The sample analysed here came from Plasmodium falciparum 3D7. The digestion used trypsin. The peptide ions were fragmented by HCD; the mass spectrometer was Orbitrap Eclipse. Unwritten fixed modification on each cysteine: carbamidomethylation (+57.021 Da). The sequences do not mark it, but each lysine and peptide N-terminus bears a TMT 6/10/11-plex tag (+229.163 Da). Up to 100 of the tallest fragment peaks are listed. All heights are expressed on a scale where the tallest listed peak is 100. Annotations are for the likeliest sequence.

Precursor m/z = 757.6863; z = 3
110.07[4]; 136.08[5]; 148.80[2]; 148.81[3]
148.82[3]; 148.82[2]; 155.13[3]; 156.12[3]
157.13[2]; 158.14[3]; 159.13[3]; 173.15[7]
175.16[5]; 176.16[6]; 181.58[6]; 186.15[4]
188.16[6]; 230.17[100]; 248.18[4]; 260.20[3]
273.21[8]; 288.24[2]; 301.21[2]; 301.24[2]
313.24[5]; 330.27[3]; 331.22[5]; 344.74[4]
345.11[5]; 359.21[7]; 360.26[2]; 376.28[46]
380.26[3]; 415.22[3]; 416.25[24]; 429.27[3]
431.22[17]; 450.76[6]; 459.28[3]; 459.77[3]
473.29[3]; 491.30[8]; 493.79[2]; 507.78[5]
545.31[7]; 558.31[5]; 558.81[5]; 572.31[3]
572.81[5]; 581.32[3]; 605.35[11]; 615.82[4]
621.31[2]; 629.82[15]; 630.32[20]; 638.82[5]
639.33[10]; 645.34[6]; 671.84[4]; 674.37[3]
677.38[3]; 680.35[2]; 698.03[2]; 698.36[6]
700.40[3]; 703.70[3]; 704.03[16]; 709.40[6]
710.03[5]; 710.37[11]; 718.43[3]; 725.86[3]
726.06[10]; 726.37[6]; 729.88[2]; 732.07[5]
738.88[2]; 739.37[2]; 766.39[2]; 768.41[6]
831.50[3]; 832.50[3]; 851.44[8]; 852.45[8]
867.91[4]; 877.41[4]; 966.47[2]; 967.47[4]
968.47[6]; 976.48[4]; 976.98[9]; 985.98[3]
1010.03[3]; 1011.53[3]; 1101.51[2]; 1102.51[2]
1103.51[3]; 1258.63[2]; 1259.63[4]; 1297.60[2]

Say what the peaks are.
| m/z | ion |
|---|---|
| 136.08 | imm Y |
| 230.17 | intact tag |
| 331.22 | a1 |
| 359.21 | b1 |
| 376.28 | y1 |
| 416.25 | b3++ |
| 450.76 | b4-H3PO4++ |
| 473.29 | y2-H2O |
| 491.30 | y2 |
| 507.78 | b5-H3PO4++ |
| 572.31 | b6-H3PO4++ |
| 572.81 | b6-H3PO4++ isotope |
| 605.35 | y3 |
| 629.82 | b7-H3PO4++ |
| 630.32 | b7-H3PO4++ isotope |
| 768.41 | y4 |
| 831.50 | b3 |
| 832.50 | b3 isotope |
| 851.44 | y5-CH4SO |
| 852.45 | y5-CH4SO isotope |
| 966.47 | y6-CH4SO |
| 1258.63 | b7-H3PO4 |
| 1259.63 | b7-H3PO4 isotope |

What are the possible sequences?
* EKDS[+79.9663]NEDM[+15.9949]YNDK [0.99]

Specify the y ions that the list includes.
y1, y2, y3 and y4.

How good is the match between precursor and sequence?
m/z calculated: 757.6867. Resulting error: -0.5 ppm.

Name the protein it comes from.
FHA domain-containing protein, putative (PF3D7_1307800, Q8IEN7), residues 80 to 91.

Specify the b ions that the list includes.
b1 and b3.